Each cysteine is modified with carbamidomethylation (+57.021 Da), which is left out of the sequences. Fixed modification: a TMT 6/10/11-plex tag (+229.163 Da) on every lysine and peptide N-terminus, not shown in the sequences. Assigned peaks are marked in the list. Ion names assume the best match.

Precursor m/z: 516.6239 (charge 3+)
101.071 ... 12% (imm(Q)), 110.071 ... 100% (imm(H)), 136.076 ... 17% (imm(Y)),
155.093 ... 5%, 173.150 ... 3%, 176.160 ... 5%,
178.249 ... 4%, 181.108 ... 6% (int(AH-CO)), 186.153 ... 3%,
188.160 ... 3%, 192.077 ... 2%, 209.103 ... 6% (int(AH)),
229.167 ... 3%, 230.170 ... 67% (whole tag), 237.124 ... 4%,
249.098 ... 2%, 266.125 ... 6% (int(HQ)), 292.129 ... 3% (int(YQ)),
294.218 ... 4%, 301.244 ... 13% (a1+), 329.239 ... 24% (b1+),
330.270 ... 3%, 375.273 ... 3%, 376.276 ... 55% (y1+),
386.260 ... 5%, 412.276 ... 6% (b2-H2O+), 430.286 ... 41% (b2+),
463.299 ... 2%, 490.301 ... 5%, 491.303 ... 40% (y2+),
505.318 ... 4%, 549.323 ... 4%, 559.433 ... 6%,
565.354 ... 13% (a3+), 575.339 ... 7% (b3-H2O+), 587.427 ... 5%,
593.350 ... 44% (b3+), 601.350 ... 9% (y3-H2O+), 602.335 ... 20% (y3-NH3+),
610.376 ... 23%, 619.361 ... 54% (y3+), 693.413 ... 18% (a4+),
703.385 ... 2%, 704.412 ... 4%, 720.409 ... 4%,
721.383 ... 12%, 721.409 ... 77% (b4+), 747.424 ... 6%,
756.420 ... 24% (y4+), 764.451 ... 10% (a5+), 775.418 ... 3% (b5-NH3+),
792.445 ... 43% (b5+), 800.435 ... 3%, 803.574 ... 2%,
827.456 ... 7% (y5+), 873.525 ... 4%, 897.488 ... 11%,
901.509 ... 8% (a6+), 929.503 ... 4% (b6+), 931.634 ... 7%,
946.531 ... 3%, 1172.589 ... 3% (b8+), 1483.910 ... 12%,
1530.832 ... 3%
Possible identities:
1. VTYQAHQDK	99%
PTMs: only the fixed ones
Chemical formula: C63[13C]8H112N16[15N]2O20
Share of listed intensity explained: 81%
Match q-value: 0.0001
Protein match: Microsomal triglyceride transfer protein large subunit (MTTP, P55157)
Protein positions: 176-184
Taxon: Homo sapiens
Residues the ladder does not order: none

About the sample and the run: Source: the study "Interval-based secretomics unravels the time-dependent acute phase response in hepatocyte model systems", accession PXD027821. Species of origin: Homo sapiens. Sample conditions: material: secretome (cell culture supernatant). Peptides were produced with trypsin as the protease. Acquired on Q Exactive.